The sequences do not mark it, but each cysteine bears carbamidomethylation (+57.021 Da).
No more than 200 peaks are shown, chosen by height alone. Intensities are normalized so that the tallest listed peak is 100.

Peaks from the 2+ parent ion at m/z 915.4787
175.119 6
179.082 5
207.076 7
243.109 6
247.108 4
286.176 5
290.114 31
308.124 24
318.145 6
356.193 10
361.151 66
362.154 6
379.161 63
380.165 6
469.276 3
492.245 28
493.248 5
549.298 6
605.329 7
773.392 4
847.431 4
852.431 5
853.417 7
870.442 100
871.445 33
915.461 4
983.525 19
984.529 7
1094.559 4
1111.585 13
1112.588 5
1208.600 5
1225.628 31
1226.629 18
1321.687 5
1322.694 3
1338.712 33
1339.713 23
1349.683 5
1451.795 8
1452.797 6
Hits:
  (+43.01)-YTAILNQIPSHSSSIR | confident
Monoisotopic mass: 1828.9432 Da
Precursor error: -0.2 ppm
Matched intensity: 97%
Bond coverage: 11 of 15
Species: Homo sapiens
Measured neutral mass: 1828.943 Da
Ions assigned:
175.119	y1
179.082	a1
207.076	b1
243.109	NQ internal
286.176	TAI internal
290.114	b2-H2O
308.124	b2
356.193	LNQ internal
361.151	b3-H2O
362.154	b3-H2O isotope
379.161	b3
380.165	b3 isotope
469.276	ILNQ internal
492.245	b4
493.248	b4 isotope
549.298	y5
605.329	b5
773.392	y7
847.431	b7
852.431	y8-H2O
853.417	y8-NH3
870.442	y8
871.445	y8 isotope
983.525	y9
984.529	y9 isotope
1094.559	y10-NH3
1111.585	y10
1112.588	y10 isotope
1208.600	y11-NH3
1225.628	y11
1226.629	y11 isotope
1321.687	y12-NH3
1322.694	y12-NH3 isotope
1338.712	y12
1339.713	y12 isotope
1451.795	y13
1452.797	y13 isotope

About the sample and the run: Species: Homo sapiens. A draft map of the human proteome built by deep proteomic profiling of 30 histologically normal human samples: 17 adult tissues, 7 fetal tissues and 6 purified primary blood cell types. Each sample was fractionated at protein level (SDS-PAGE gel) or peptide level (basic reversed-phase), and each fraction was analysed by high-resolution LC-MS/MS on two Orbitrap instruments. The sample: clinical group: histologically normal; time: fetal; material: heart; extract: basic reversed-phase peptide fractionation; method: basic reversed-phase fractionation, LTQ Orbitrap Elite; fraction: 18. Proteins were proteolysed with trypsin. Precursors were fragmented using HCD.